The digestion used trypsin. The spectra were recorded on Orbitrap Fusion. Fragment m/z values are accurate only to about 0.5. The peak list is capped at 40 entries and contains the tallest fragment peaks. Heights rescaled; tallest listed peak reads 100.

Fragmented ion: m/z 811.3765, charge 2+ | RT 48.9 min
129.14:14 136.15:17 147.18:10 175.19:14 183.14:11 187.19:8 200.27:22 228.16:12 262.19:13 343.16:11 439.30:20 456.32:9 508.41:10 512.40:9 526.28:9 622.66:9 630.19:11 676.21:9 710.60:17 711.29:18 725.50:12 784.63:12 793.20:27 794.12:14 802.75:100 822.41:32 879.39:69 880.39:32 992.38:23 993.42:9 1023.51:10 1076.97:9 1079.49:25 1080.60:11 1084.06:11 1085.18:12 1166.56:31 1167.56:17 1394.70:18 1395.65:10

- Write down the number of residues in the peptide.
  It has 15 residues.

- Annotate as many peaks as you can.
  * 175.19 = y1
* 262.19 = y2
* 822.41 = y7
* 879.39 = y8
* 992.38 = y9
* 1079.49 = y10
* 1166.56 = y11
* 1394.70 = y13
* 228.16 = b2
* 343.16 = b3
* 456.32 = b4
* 439.30 = b4-NH3
* 526.28 = b5-NH3
* 200.27 = a2
* 725.50 = b7-H2O or y6
* 802.75 = parent-H2O++
* 880.39 = y8 iso1
* 993.42 = y9 iso1
* 1080.60 = y10 iso1
* 1167.56 = y11 iso1
* 1395.65 = y13 iso1

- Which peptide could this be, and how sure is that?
  QVDLSSLGPSC(+57.02)TDSR
How sure: 99%

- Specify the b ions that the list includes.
  b2, b3 and b4.